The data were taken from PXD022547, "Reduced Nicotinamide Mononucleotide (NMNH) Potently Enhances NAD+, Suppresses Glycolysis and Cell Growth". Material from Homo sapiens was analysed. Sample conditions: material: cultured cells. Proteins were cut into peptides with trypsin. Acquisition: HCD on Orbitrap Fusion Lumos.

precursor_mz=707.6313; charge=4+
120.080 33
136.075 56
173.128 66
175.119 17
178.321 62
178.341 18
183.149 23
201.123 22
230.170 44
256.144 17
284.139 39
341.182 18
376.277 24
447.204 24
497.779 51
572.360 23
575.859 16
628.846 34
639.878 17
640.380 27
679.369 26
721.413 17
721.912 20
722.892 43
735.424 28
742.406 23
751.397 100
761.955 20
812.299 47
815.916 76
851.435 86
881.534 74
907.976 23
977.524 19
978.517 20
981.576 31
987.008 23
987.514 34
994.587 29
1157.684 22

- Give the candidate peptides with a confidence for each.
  {"SLSALGNVISALAEGSTYVPYRDSK(tmt)": "99%"}

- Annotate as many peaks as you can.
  {"imm(Y)": 136.08, "a2": 173.13, "b2": 201.12, "tag ion": 230.17, "b4-H2O": 341.18, "y1": 376.28, "y6++": 497.78, "y8++": 628.85, "y9++": 679.37, "y10++": 722.89, "b8": 742.41, "y11++": 751.40, "y12++": 815.92, "y13++": 851.44, "y14++": 907.98, "y6-NH3": 977.52, "y16++": 987.01, "y16++ 13C": 987.51}